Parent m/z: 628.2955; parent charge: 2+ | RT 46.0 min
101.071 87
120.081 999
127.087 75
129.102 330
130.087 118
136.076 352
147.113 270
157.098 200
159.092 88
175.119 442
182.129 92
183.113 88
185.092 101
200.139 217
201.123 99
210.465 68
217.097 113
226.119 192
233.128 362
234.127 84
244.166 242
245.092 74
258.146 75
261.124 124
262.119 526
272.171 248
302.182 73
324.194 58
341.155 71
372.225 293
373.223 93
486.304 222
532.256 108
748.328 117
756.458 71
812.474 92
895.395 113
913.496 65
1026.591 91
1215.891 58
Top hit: FNVFTDC(+57.02)PQK, probability 0.99
PTMs: carbamidomethylation on C7
Mass error: +4.9 ppm
Intensity explained: 43%
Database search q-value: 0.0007
From protein: T-complex protein 1 subunit eta (PHATRDRAFT_37131, B7G279)
Protein positions: 357-366
Residues whose order the peaks leave open: F1-N2, T5-D6, P8-Q9
Peak annotations:
101.071: immonium Q
120.081: immonium F
129.102: y1-H2O
130.087: y1-NH3
147.113: y1
245.092: b2-NH3
258.146: y2-NH3
262.119: b2
372.225: y3
532.256: y4
748.328: y6
895.395: y7

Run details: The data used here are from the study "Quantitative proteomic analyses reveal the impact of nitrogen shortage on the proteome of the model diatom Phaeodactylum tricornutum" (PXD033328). Species of origin: Phaeodactylum tricornutum. Experimental condition: strain: Pt1 CCMP2561; material: cells; time: 7 days. The protease used was trypsin. The peptide ions were fragmented by HCD; the mass spectrometer was Q Exactive HF.